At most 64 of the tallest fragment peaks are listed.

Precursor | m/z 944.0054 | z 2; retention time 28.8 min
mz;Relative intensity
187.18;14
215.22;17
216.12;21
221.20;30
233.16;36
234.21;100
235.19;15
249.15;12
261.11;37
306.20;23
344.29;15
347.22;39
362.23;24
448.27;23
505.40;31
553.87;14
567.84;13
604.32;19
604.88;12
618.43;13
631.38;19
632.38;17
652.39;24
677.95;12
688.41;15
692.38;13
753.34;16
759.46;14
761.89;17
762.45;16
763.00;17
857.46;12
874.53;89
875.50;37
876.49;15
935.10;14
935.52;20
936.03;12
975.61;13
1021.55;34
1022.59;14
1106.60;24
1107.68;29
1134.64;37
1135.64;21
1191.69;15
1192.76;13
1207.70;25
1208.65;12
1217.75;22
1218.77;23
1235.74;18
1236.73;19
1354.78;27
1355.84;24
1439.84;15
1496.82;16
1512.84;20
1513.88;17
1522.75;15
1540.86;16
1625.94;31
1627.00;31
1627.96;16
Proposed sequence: METLRKDFITFGTLSK
Chance of being right: 0.99
Not ruled out: none found
Modified residues: none; Formula: C85H139N21O25S; Backbone bonds with an ion: 12 of 15; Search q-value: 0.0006; Species: Chlamydomonas reinhardtii; Neutral mass: 1885.996 Da
Fragment assignments: 234.21 y2 | 874.53 b7 | 347.22 y3 | 875.50 b7 13C | 261.11 b2 | 1134.64 b9 | 233.16 a2 | 1021.55 b8 | 505.40 y5 | 1627.00 y14 | 1625.94 a14 | 1354.78 a11 | 1207.70 a10 | 652.39 y6 | 1106.60 a9 | 362.23 b3 | 448.27 y4 | 1217.75 b10-H2O | 1135.64 b9 13C | 1512.84 a13 | 631.38 b5 | 1235.74 b10 | 1540.86 b13 | 753.34 y7 | 1627.96 y14 13C | 1439.84 b12 | 1522.75 b13-H2O | 344.29 b3-H2O | 759.46 b6 | 1022.59 b8 13C | 935.10 parent-H2O++ | 567.84 b9++ | 618.43 b10++ | 857.46 b7-NH3

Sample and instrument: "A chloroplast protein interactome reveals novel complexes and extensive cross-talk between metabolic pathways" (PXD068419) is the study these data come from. Sample species: Chlamydomonas reinhardtii. The sample: material: cells; genotype: expressing Venus-3xFLAG-tagged chloroplast protein; treatment: anti-FLAG affinity purification; medium: TP medium, air bubbling, 150 umol photons m-2 s-1 light; extract: FLAG pull-down eluate, in-gel tryptic digest. Protease for the digest: trypsin. Spectra from Orbitrap Fusion Lumos. The fragment scans are low resolution (about ±0.5 m/z).